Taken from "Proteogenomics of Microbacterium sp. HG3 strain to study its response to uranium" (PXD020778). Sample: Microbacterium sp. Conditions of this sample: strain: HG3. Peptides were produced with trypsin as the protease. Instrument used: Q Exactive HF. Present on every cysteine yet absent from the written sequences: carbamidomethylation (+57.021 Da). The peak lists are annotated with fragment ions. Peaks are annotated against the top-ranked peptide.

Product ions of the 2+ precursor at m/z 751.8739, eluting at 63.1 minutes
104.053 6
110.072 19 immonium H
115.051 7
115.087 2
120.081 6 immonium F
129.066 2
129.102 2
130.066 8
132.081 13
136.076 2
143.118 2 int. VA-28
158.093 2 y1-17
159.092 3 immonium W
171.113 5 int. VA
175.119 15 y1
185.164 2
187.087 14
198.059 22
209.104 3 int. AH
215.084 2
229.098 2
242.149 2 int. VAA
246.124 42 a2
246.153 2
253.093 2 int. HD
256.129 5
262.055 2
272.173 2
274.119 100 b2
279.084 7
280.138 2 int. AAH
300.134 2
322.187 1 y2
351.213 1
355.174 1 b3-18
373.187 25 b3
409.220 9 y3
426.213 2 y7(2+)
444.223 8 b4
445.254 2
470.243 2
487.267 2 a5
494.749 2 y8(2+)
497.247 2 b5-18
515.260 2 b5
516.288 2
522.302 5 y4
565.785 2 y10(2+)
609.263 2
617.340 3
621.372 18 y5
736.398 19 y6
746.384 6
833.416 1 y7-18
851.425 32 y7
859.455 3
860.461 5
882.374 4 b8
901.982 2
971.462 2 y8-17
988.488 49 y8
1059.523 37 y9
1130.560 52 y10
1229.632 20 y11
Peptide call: SWVAAHDDVLSFR
How sure: high
Could also be: none in contention
Modified residues: none
Calculated monoisotopic mass: 1501.7314 Da
Backbone bonds with an ion: 11 of 12
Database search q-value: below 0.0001
Measured neutral mass: 1501.733 Da
Likely co-fragmented peptide: M(+15.99)MTAVGRPQFSAVLETAQAAR/3 at m/z 751.05, with b2 279.08, y4 445.25, y5 516.29, y6 617.34, y7 746.38